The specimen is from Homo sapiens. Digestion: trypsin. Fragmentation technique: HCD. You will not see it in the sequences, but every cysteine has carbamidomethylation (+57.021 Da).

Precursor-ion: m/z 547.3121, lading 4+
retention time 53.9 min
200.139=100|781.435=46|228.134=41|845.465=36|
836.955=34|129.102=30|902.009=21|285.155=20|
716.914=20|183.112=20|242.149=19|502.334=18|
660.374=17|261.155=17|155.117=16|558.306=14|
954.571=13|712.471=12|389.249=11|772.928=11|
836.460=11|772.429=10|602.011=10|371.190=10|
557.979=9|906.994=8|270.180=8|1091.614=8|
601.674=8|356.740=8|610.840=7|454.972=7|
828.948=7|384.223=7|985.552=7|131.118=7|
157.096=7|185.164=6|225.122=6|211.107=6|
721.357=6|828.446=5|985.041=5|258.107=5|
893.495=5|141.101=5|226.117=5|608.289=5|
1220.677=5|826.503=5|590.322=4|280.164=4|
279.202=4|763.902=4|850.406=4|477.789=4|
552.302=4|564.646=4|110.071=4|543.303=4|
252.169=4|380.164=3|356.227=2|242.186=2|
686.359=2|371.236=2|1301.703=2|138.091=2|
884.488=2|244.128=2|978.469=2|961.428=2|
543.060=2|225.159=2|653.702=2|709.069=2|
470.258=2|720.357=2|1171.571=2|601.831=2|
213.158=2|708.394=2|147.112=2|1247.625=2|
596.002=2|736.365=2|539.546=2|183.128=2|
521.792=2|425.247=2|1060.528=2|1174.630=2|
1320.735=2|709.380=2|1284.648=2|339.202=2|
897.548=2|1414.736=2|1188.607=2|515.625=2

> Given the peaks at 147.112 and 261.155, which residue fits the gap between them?
With a residue mass of 114.043, asparagine (N) matches the gap of 114.043.

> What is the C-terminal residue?
Lysine, K.

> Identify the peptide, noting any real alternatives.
{"NLGVIQELVEHGANPLLKNK": "99%"}

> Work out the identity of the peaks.
110.071 imm(H) | 129.102 y1-H2O | 147.112 y1 | 157.096 internal GV | 185.164 internal VI-CO | 200.139 a2 | 211.107 b2-NH3 | 213.158 internal VI | 228.134 b2 | 242.149 internal IQ | 242.186 internal LK | 244.128 y2-NH3 | 258.107 internal QE | 261.155 y2 | 270.180 internal LGV | 285.155 b3 | 356.227 a4 | 356.740 y6²⁺ | 371.190 internal IQE | 371.236 y3-H2O | 380.164 internal HGAN | 384.223 b4 | 389.249 y3 | 470.258 internal VIQE | 477.789 y9²⁺ | 502.334 y4 | 601.674 y16³⁺ | 601.831 y11-H2O²⁺ | 602.011 y16³⁺ isotope | 610.840 y11²⁺ | 653.702 y18³⁺ | 660.374 y12²⁺ | 712.471 y6 | 716.914 y13²⁺ | 772.429 y14-H2O²⁺ | 772.928 y14-NH3²⁺ | 781.435 y14²⁺ | 836.460 y15-H2O²⁺ | 836.955 y15-NH3²⁺ | 845.465 y15²⁺ | 893.495 y16-NH3²⁺ | 897.548 y8 | 902.009 y16²⁺ | 954.571 y9 | 1220.677 y11

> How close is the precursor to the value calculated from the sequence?
Theoretical m/z = 547.3128, thus error = -1.2 ppm.

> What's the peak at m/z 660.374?
That peak, m/z 660.374, is y12²⁺: the last 12 residues (VEHGANPLLKNK), charge 2+.